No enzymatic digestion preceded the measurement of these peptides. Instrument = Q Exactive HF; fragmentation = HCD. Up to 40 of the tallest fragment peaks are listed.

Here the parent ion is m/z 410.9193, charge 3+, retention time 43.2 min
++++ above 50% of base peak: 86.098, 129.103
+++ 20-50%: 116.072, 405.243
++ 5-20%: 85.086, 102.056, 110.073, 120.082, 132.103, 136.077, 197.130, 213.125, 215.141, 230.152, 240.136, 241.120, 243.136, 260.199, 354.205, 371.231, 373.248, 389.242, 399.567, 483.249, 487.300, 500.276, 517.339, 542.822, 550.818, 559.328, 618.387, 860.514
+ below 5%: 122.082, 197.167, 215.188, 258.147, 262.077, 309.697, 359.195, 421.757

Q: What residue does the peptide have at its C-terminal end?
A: Leucine or isoleucine, i.e. L/I.

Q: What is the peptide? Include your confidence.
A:
#1 KELEITKEKL [99%]

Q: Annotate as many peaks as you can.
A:
86.098  immonium L/I
102.056  immonium E
132.103  y1
197.130  internal IT-H2O
215.141  internal IT
230.152  a2
240.136  b2-H2O
241.120  b2-NH3
243.136  internal EL
258.147  b2
260.199  y2
309.697  y5 2+
354.205  b3-NH3
359.195  internal TKE
371.231  b3
389.242  y3
405.243  p-NH3 3+
421.757  b7 2+
483.249  b4-NH3
487.300  y8 2+
500.276  b4
517.339  y4
542.822  y9-H2O 2+
618.387  y5
860.514  y7

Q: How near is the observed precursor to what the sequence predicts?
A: Computed m/z 410.9150, giving +10.5 ppm error.

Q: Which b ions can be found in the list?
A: b2, b3, b4 and b7.